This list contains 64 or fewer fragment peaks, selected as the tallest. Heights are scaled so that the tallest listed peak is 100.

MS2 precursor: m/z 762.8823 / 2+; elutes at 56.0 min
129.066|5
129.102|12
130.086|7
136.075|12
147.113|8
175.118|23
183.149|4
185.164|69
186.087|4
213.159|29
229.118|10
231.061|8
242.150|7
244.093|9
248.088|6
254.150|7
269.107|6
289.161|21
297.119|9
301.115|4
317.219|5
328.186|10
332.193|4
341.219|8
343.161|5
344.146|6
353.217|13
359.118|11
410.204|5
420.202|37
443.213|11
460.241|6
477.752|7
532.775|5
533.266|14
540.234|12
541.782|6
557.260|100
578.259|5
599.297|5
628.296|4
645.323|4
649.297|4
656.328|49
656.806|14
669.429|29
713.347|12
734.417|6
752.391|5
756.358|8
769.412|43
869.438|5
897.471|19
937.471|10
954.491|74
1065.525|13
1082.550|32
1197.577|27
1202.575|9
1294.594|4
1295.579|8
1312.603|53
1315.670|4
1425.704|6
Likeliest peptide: VLDDQGQLVHMNR - firm, 99%
Chemical formula: C63H105N21O21S; Precursor mass error: -0.9 ppm; Measured neutral mass: 1523.750 Da
Explained peaks: 175.118 y1+, 289.161 y2+, 420.202 y3+, 557.260 y4+, 656.328 y5+, 769.412 y6+, 897.471 y7+, 954.491 y8+, 477.752 y8++, 1082.550 y9+, 541.782 y9++, 1197.577 y10+, 599.297 y10++, 1312.603 y11+, 656.806 y11++, 713.347 y12++, 213.159 b2+, 328.186 b3+, 443.213 b4+, 628.296 b6+, 756.358 b7+, 869.438 b8+, 540.234 y4-NH3+, 752.391 y6-NH3+, 937.471 y8-NH3+, 1065.525 y9-NH3+, 533.266 y9-NH3++, 1294.594 y11-H2O+, 1295.579 y11-NH3+, 185.164 a2+, 186.087 QG internal, 229.118 LD internal, 231.061 DD internal, 242.150 QL internal, 244.093 DQ internal, 269.107 HM internal, 301.115 DQG internal, 341.219 QLV internal, 344.146 LDD internal, 359.118 DDQ internal

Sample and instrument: Species in the dataset: Homo sapiens and Mus musculus. Affinity-purified complexes digested with iST kit, heavy peptides spiked in; nanoUPLC C18 column, 60 min gradient, Orbitrap Exploris 480 in PRM mode and DDA. Digestion enzyme: trypsin. Source instrument: Orbitrap Exploris 480.